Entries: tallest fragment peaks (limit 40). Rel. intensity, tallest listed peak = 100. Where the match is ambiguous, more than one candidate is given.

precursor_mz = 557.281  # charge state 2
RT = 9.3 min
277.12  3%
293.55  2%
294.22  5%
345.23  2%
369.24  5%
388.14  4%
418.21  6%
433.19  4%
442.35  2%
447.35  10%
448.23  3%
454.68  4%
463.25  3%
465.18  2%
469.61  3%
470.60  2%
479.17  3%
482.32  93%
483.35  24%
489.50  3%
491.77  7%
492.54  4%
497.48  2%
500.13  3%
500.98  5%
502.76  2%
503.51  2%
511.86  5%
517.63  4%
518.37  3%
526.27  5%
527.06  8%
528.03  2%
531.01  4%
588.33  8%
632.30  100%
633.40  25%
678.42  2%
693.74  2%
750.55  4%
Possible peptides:
1) TC(+57.02)RVDHRGL - very likely
2) TC(+57.02)RVDHRGI - long shot
Formula: C44H76N18O14S
Fragment matches for the first candidate:
277.12  3% [?]
293.55  2% [?]
294.22  5% [?]
345.23  2% [y3]
369.24  5% [?]
388.14  4% [?]
418.21  6% [b3]
433.19  4% [?]
442.35  2% [?]
447.35  10% [?]
448.23  3% [?]
454.68  4% [?]
463.25  3% [?]
465.18  2% [?]
469.61  3% [?]
470.60  2% [?]
479.17  3% [?]
482.32  93% [y4]
483.35  24% [y4 isotope]
489.50  3% [?]
491.77  7% [?]
492.54  4% [?]
497.48  2% [?]
500.13  3% [?]
500.98  5% [?]
502.76  2% [?]
503.51  2% [?]
511.86  5% [?]
517.63  4% [?]
518.37  3% [?]
526.27  5% [?]
527.06  8% [?]
528.03  2% [?]
531.01  4% [?]
588.33  8% [?]
632.30  100% [b5]
633.40  25% [b5 isotope]
678.42  2% [y6-H2O]
693.74  2% [?]
750.55  4% [?]

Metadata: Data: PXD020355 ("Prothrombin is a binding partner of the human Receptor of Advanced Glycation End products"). The analysed material came from Homo sapiens. Sample details: material: plasma; extract: pull-down eluate, SDS-PAGE gel band, trypsin and chymotrypsin in-gel digest; fraction: gel spot 14. Digestion enzyme: chymotrypsin. How were the spectra acquired? On LTQ Orbitrap, using CID. MS2 resolution: low (0.5 m/z tolerance).